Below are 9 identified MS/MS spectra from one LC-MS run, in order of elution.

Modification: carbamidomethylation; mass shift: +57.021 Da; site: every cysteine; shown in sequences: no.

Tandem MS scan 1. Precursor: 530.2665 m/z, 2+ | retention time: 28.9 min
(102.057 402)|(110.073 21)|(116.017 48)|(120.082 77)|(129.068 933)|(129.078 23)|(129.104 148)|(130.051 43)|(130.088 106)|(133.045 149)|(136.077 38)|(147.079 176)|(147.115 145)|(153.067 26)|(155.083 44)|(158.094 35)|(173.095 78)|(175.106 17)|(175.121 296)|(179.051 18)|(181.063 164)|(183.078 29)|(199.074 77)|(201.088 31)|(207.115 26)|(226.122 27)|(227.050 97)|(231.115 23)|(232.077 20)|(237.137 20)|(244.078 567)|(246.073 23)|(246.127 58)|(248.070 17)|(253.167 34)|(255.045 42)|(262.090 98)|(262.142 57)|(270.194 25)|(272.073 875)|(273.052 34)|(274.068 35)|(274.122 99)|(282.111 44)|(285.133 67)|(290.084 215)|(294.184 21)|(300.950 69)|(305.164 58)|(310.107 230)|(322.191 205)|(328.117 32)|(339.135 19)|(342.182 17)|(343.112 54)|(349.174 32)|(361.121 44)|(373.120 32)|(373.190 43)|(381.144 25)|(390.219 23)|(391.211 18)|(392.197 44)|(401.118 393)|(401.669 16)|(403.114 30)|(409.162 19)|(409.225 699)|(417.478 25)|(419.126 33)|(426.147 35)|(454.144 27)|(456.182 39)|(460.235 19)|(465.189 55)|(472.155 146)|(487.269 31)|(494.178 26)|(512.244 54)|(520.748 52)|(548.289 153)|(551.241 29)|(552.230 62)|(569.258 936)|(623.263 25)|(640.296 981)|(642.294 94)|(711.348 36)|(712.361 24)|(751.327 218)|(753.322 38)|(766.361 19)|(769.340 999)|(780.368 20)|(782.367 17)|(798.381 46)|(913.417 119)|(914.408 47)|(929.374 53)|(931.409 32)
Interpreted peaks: {"147.115": "y1", "262.142": "y2", "349.174": "y3", "512.244": "y4", "270.194": "b2", "548.289": "b4", "711.348": "b5", "798.381": "b6", "913.417": "b7", "129.104": "y1-H2O", "130.088": "y1-NH3", "253.167": "b2-NH3", "780.368": "b6-H2O", "136.077": "Imm-Y"}
Sequence: LRYDYSDK, probability 90%
Precursor mass error: +14.3 ppm | Backbone bonds with an ion: 5 of 7 | Protein: DUF4357 domain-containing protein (RAK27_13200, A0AAW9K5Y7) | Neutral mass: 1058.518 Da
Looks chimeric with: ECEACSFR/2 at m/z 529.71, with y1 175.121, b2 290.084, y2 322.191, y3 409.225, b3 419.126, y4 569.258, y5 640.296, y6 769.340

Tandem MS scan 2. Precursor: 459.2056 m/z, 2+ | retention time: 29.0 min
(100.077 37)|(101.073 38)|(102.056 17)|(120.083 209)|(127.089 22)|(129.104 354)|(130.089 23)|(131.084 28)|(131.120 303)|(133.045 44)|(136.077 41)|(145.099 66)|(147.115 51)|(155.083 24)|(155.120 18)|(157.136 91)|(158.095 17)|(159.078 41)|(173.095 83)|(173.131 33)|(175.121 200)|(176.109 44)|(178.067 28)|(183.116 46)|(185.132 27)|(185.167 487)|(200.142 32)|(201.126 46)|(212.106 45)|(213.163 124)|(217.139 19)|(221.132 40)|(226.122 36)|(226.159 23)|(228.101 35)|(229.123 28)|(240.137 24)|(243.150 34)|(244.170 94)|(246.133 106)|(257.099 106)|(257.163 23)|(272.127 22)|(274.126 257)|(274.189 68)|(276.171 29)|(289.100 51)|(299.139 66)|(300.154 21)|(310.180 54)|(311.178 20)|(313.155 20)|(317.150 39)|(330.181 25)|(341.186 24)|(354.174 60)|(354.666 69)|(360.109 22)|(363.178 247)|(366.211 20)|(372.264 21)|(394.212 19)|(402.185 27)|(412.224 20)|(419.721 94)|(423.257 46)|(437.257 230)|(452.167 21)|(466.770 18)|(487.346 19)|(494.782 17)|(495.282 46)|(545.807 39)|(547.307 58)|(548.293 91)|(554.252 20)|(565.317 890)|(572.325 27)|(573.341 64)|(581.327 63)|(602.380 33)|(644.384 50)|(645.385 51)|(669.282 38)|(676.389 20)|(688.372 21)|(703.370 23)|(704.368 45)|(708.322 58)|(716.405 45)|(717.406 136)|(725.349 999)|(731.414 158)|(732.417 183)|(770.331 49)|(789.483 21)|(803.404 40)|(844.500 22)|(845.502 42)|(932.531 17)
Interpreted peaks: {"147.115": "y1", "310.180": "y2", "554.252": "y4", "669.282": "y5", "770.331": "y6", "129.104": "y1-H2O", "130.089": "y1-NH3", "221.132": "a2", "102.056": "Imm-E", "120.083": "Imm-F", "136.077": "Imm-Y"}
Sequence: FTDEDYK, probability 90%
Precursor mass error: +16.6 ppm | Backbone bonds with an ion: 5 of 6 | Protein: Foldase protein PrsA (prsA, A0AAW9K647) | Neutral mass: 916.397 Da

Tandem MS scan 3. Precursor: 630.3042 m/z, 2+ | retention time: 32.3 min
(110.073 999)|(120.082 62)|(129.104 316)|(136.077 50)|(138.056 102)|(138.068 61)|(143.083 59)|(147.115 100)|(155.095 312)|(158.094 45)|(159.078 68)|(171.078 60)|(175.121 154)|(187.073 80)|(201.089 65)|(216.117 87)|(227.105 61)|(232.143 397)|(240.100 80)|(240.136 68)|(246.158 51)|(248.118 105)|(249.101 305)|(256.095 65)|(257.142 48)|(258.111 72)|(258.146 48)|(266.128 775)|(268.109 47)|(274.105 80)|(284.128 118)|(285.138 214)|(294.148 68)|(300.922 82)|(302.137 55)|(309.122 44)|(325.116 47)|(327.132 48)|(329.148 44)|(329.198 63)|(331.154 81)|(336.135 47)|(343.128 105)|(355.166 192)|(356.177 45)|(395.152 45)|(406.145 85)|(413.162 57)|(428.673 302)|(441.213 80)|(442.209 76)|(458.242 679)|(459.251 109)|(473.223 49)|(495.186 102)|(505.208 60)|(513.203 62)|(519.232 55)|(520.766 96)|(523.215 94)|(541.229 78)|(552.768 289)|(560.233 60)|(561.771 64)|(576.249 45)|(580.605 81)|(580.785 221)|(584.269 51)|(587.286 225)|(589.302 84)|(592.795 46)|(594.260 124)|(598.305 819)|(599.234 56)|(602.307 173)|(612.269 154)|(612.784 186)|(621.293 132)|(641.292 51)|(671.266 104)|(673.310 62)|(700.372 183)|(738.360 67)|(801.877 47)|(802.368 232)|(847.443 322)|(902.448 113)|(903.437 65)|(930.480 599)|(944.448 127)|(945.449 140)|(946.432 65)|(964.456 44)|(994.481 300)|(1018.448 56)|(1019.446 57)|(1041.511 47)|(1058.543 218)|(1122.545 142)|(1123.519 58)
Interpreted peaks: {"175.121": "y1", "232.143": "y2", "458.242": "y4", "587.286": "y5", "294.148": "y5^2", "700.372": "y6", "847.443": "y7", "994.481": "y8", "1122.545": "y9", "561.771": "y9^2", "266.128": "b2", "413.162": "b3", "560.233": "b4", "802.368": "b6", "158.094": "y1-NH3", "441.213": "y4-NH3", "285.138": "y5-H2O^2", "930.480": "y8-CH4SO", "1058.543": "y9-CH4SO", "552.768": "y9-H2O^2", "248.118": "b2-H2O", "249.101": "b2-NH3", "395.152": "b3-H2O", "598.305": "precursor-CH4SO^2", "621.293": "precursor-H2O^2", "159.078": "EG-CO internal", "187.073": "EG internal", "227.105": "EP internal", "284.128": "PEG internal", "110.073": "Imm-H", "120.082": "Imm-F"}
Sequence: HQM(+15.99)FLEPEGR, probability 99%
Precursor mass error: +13.8 ppm | Backbone bonds with an ion: 8 of 9 | Protein: tRNA uridine 5-carboxymethylaminomethyl modification enzyme MnmG (mnmG, A0AAW9JS94) | Neutral mass: 1258.594 Da

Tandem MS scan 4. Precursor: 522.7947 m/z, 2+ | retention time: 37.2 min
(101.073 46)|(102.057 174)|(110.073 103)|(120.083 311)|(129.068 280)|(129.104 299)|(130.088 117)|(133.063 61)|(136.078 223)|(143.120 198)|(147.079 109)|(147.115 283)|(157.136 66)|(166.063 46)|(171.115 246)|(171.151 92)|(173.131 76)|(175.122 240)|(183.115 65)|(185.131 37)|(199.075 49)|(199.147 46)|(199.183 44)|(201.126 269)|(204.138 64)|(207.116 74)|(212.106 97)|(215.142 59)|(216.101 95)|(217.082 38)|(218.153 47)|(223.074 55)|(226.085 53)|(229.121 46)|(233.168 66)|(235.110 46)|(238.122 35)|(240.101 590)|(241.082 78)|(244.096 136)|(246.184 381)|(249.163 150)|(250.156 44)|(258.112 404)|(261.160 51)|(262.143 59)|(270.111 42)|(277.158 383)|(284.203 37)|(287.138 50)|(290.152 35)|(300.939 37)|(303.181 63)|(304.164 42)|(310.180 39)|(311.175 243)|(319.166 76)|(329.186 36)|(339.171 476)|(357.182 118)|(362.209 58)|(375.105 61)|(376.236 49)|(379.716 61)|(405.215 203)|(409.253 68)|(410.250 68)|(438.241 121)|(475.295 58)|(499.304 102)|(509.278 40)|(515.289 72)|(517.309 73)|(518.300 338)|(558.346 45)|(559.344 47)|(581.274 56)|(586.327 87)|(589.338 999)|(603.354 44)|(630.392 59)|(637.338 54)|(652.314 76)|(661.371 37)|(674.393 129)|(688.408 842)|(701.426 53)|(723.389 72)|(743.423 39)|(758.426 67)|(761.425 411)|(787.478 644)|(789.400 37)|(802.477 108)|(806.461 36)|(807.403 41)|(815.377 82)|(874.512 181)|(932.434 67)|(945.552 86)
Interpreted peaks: {"175.122": "y1", "304.164": "y2", "405.215": "y3", "518.300": "y4", "589.338": "y5", "688.408": "y6", "787.478": "y7", "258.112": "b2", "357.182": "b3", "287.138": "y2-NH3", "240.101": "b2-H2O", "241.082": "b2-NH3", "339.171": "b3-H2O", "438.241": "b4-H2O", "509.278": "b5-H2O", "102.057": "a1", "329.186": "a3", "101.073": "Imm-Q"}
Sequence: EQVVALTER, probability 99%
Precursor mass error: +13.1 ppm | Backbone bonds with an ion: 7 of 8 | Protein: VOC family protein (RAK27_03260, A0AAW9JY88) | Neutral mass: 1043.575 Da
Looks chimeric with: VAISAQLNTK/2 at m/z 522.81, with y1 147.115, b2 171.115, b3 284.203, y3 362.209, y4 475.295, y5 603.354, y6 674.393, y7 761.425, y8 874.512, y9 945.552

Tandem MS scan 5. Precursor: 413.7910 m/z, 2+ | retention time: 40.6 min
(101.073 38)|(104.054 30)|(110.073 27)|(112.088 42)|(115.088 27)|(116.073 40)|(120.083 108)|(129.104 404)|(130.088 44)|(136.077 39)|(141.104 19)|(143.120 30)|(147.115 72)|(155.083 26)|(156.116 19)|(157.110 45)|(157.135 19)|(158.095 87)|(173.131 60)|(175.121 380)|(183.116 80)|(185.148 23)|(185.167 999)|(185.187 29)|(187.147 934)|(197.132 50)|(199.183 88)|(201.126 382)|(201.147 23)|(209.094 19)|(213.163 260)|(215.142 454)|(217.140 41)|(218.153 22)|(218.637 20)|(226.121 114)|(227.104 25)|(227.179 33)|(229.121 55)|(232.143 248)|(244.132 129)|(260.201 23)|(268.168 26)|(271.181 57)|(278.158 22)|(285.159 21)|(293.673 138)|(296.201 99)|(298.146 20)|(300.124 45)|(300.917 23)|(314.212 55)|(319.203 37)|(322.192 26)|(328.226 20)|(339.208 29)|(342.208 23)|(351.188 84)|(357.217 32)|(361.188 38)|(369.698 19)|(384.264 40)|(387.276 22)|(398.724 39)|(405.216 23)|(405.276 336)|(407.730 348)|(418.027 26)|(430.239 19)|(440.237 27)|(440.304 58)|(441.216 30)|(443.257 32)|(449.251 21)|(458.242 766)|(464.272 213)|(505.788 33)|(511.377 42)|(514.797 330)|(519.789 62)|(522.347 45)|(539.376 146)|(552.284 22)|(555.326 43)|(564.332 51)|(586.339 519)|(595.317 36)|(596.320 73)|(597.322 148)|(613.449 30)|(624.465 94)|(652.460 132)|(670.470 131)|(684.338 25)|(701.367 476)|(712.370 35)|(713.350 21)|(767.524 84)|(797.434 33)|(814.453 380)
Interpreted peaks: {"175.121": "y1", "387.276": "y3", "613.449": "y5", "670.470": "y6", "440.304": "b4", "539.376": "b5", "652.460": "b6", "157.110": "y1-H2O", "158.095": "y1-NH3", "271.181": "y2-NH3", "522.347": "b5-NH3", "511.377": "a5", "624.465": "a6", "405.276": "precursor-NH3^2", "112.088": "Imm-R-NH3"}
Sequence: RGLLVLR, probability 90%
Precursor mass error: +15.2 ppm | Backbone bonds with an ion: 5 of 6 | Protein: DNA topoisomerase 4 subunit A (parC, A0AAW9JUK9) | Neutral mass: 825.567 Da
Looks chimeric with: IVTLLDKPEGR/3 at m/z 414.25, with b2 213.163, y2 232.143, b3 314.212, y3 361.188, y4 458.242, y5 586.339, y6 701.367, y7 814.453

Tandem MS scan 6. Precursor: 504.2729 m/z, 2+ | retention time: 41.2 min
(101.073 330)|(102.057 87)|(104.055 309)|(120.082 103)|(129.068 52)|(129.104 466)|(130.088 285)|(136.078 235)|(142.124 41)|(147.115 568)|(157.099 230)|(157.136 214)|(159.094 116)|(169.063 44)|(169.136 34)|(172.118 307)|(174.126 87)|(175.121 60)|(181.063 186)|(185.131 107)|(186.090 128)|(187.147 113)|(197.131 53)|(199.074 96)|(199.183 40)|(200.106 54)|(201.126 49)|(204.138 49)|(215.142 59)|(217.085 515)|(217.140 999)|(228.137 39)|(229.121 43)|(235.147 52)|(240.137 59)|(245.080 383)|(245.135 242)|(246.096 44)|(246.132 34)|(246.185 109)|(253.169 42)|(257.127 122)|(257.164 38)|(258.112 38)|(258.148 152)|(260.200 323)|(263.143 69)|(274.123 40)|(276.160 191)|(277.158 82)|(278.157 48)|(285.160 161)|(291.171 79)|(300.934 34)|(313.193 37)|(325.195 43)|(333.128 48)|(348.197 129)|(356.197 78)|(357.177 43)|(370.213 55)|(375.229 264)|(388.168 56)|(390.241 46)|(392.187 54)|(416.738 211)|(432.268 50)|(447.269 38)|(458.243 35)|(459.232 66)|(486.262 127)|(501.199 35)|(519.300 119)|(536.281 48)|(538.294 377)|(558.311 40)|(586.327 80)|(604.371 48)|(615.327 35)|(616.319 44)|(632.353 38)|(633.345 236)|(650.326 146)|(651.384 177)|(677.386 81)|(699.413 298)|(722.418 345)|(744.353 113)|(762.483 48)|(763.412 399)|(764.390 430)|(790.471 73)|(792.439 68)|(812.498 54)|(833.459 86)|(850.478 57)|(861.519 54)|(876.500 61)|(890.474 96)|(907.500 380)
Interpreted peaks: {"147.115": "y1", "260.200": "y2", "536.281": "y4", "650.326": "y5", "763.412": "y6", "876.500": "y7", "245.135": "b2", "129.104": "y1-H2O", "130.088": "y1-NH3", "586.327": "y5-CH4SO", "699.413": "y6-CH4SO", "812.498": "y7-CH4SO", "217.140": "a2", "102.057": "Imm-E", "104.055": "Imm-M"}
Sequence: MILNEM(+15.99)IK, probability 99%
Precursor mass error: +12.0 ppm | Backbone bonds with an ion: 6 of 7 | Protein: UDP-N-acetylenolpyruvoylglucosamine reductase (murB, A0AAW9K6B5) | Neutral mass: 1006.531 Da

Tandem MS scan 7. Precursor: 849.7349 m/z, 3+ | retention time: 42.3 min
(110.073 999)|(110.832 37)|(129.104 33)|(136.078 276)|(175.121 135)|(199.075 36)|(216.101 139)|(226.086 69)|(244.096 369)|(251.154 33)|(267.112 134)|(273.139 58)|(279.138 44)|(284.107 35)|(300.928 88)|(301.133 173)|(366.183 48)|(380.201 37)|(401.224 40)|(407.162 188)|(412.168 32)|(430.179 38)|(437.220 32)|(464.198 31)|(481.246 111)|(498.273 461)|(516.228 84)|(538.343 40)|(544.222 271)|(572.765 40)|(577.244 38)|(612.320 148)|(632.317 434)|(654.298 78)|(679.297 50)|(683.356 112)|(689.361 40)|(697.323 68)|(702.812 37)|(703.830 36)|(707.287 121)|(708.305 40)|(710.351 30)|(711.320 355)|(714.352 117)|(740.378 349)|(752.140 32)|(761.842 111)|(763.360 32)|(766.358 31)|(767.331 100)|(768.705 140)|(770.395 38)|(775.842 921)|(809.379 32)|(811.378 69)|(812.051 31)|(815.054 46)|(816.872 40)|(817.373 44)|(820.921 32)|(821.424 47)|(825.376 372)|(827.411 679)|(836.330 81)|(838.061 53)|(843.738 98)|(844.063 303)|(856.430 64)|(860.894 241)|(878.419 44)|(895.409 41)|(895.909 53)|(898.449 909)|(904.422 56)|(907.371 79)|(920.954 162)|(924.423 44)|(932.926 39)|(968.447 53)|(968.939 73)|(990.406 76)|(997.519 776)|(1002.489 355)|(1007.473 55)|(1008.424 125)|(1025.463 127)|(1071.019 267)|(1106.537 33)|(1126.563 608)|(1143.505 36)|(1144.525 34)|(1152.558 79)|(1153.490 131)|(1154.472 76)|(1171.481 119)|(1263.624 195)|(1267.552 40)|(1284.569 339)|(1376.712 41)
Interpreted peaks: {"175.121": "y1", "498.273": "y4", "612.320": "y5", "683.356": "y6", "740.378": "y7", "827.411": "y8", "898.449": "y9", "997.519": "y10", "1126.563": "y11", "1263.624": "y12", "632.317": "y12^2", "1376.712": "y13", "770.395": "y14^2", "820.921": "y15^2", "856.430": "y16^2", "920.954": "y17^2", "1002.489": "y18^2", "1071.019": "y19^2", "714.352": "y19^3", "1152.558": "y20^2", "768.705": "y20^3", "244.096": "b2", "407.162": "b3", "544.222": "b4", "707.287": "b5", "836.330": "b6", "907.371": "b7", "1008.424": "b8", "1171.481": "b9", "1284.569": "b10", "711.320": "b11^2", "775.842": "b12^2", "825.376": "b13^2", "860.894": "b14^2", "932.926": "b16^2", "968.447": "b17^2", "1025.463": "b18^2", "481.246": "y4-NH3", "226.086": "b2-H2O", "990.406": "b8-H2O", "577.244": "b9-H2O^2", "1267.552": "b10-NH3", "702.812": "b11-NH3^2", "767.331": "b12-NH3^2", "895.409": "b15-H2O^2", "216.101": "a2", "516.228": "a4", "679.297": "a5", "843.738": "precursor-H2O^3", "844.063": "precursor-NH3^3", "251.154": "LH internal", "267.112": "HE internal", "273.139": "YH-CO internal", "301.133": "YH internal", "366.183": "HEV internal", "380.201": "LHE internal", "412.168": "EYH-H2O internal", "430.179": "EYH internal", "437.220": "HEVA internal", "464.198": "YHY internal", "110.073": "Imm-H", "136.078": "Imm-Y", "821.424": "y15^2 isotope", "895.909": "b15-H2O^2 isotope"}
Sequence: NEYHYEATYLHEVASGANPPER, probability 99%
Precursor mass error: +14.4 ppm | Backbone bonds with an ion: 18 of 21 | Protein: NAD(P)/FAD-dependent oxidoreductase (RAK27_00695, A0AAW9K4A7) | Neutral mass: 2546.183 Da

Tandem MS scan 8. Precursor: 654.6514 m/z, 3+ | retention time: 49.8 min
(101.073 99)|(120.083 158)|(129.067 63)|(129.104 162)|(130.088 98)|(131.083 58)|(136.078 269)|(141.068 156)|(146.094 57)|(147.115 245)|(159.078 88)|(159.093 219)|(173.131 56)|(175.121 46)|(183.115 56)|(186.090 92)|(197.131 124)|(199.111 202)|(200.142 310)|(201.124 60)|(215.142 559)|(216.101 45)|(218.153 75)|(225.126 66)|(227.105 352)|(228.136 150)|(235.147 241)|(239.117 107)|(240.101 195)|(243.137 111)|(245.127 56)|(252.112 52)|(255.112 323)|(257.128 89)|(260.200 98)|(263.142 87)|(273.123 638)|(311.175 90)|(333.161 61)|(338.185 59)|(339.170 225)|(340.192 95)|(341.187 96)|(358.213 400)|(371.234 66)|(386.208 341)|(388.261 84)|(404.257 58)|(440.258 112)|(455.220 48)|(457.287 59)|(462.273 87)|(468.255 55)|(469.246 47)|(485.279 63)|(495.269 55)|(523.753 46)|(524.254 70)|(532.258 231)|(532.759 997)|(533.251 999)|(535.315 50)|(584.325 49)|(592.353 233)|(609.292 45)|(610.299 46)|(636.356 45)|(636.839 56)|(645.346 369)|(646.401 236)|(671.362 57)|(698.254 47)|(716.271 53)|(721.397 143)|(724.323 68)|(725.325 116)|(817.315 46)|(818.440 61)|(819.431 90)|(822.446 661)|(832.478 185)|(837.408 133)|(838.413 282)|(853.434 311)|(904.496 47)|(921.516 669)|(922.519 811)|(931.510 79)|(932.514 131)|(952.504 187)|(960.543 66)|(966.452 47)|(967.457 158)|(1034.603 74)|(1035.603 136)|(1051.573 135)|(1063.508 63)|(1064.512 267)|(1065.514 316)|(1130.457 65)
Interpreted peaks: {"175.121": "y1", "462.273": "y4", "646.401": "y6", "832.478": "y7", "960.543": "y8", "252.112": "b2", "716.271": "b6", "817.315": "b7", "1130.457": "b10", "358.213": "y3-NH3", "698.254": "b6-H2O", "101.073": "Imm-Q", "120.083": "Imm-F", "159.093": "Imm-W"}
Sequence: NHDDSFTGQQWIASSLR, probability 90%
Precursor mass error: +15.1 ppm | Backbone bonds with an ion: 8 of 16 | Protein: Deoxyguanosinetriphosphate triphosphohydrolase (RAK27_15375, A0AAW9K611) | Neutral mass: 1960.932 Da
Looks chimeric with: GTNIVTEGFQLK/2 at m/z 653.86, with y1 147.115, b2 159.078, y2 260.200, b3 273.123, b4 386.208, y3 388.261, b5 485.279, y5 592.353, y6 721.397, y7 822.446, y8 921.516, y9 1034.603

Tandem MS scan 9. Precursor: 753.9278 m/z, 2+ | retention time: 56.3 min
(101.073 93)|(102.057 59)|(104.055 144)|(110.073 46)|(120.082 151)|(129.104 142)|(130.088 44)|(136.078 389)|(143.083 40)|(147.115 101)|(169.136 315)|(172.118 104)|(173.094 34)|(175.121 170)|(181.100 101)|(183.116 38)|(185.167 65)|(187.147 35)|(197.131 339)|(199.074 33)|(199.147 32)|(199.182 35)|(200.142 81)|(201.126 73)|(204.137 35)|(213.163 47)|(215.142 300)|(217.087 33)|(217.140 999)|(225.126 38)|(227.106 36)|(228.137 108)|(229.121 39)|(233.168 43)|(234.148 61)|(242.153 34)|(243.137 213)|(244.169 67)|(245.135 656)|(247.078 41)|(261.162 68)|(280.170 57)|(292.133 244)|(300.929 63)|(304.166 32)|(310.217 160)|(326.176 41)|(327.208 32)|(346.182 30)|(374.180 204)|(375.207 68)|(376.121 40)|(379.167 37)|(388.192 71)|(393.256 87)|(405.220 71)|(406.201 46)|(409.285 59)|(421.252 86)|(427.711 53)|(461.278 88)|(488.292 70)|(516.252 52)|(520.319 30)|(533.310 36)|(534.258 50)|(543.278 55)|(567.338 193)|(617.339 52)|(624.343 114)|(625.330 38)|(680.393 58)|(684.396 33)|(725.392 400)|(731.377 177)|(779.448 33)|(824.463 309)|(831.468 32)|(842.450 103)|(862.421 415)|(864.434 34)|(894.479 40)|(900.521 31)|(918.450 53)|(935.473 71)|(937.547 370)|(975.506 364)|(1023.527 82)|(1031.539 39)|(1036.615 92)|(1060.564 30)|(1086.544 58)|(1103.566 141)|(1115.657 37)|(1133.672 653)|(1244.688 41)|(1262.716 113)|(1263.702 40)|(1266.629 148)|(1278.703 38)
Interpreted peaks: {"147.115": "y1", "234.148": "y2", "461.278": "y4", "624.343": "y5", "725.392": "y6", "824.463": "y7", "937.547": "y8", "1036.615": "y9", "1133.672": "y10", "567.338": "y10^2", "1262.716": "y11", "245.135": "b2", "374.180": "b3", "129.104": "y1-H2O", "130.088": "y1-NH3", "1115.657": "y10-H2O", "217.140": "a2", "346.182": "a3", "169.136": "PV-CO internal", "183.116": "VT-H2O internal", "185.167": "VL-CO internal", "197.131": "PV internal", "200.142": "NL-CO internal", "201.126": "VT internal", "213.163": "VL internal", "227.106": "EP internal", "228.137": "NL internal", "310.217": "PVL internal", "326.176": "EPV internal", "379.167": "TYN internal", "409.285": "PVLV internal", "102.057": "Imm-E", "104.055": "Imm-M", "136.078": "Imm-Y"}
Sequence: MLEPVLVTYNLSK, probability 99%
Precursor mass error: +16.4 ppm | Backbone bonds with an ion: 10 of 12 | Protein: ATP-binding cassette domain-containing protein (RAK27_04960, A0AAW9K423) | Neutral mass: 1505.841 Da
Looks chimeric with: EIYQLMNELAER/2 at m/z 754.88, with y1 175.121, b2 243.137, y2 304.166, b3 406.201, y4 488.292, y6 731.377, y7 862.421, y8 975.506, y9 1103.566, y10 1266.629

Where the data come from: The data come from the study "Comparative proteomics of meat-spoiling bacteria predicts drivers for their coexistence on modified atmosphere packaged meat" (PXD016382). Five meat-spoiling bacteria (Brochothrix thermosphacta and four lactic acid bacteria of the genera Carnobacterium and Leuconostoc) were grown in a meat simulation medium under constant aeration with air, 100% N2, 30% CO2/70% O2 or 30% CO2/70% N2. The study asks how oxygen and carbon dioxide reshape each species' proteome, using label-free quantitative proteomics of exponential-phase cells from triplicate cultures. Sample conditions: material: bacterial cells; medium: meat simulation medium; time: exponential growth phase. The peptides result from digestion with trypsin. Instrument: Q Exactive HF-X (fragmentation by HCD).